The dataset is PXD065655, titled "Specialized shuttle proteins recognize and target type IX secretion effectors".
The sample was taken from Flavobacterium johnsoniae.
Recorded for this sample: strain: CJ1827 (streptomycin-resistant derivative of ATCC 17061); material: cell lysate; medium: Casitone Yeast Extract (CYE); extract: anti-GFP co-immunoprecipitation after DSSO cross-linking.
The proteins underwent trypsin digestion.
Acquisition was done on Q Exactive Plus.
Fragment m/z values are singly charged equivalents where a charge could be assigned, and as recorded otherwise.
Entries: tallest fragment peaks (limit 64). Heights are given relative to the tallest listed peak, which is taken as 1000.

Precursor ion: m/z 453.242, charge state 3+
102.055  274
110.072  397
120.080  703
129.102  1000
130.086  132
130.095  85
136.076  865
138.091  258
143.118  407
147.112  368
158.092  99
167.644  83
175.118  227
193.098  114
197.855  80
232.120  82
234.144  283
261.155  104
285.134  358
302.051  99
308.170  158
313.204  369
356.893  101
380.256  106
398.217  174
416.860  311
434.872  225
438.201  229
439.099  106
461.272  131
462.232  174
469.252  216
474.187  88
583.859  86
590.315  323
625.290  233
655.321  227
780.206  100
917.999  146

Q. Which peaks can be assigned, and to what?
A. 147.112: y(1) +K, 234.144: y(2) +S, 461.272: y(4) +NI, 590.315: y(5) +E, 285.134: b(2) +HF, 398.217: b(3) +I, 469.252: b(4) +A, 655.321: b(6) +EG, 129.102: y(1)-H2O, 130.086: y(1)-NH3, 102.055: immonium E, 110.072: immonium H, 120.080: immonium F

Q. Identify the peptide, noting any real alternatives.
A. {"HFIAEGIENISK": "confident, 99%"}

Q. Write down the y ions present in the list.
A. y1, y2, y4 and y5.

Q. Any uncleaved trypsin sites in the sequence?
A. No, none.

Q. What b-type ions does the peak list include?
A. b2, b3, b4 and b6.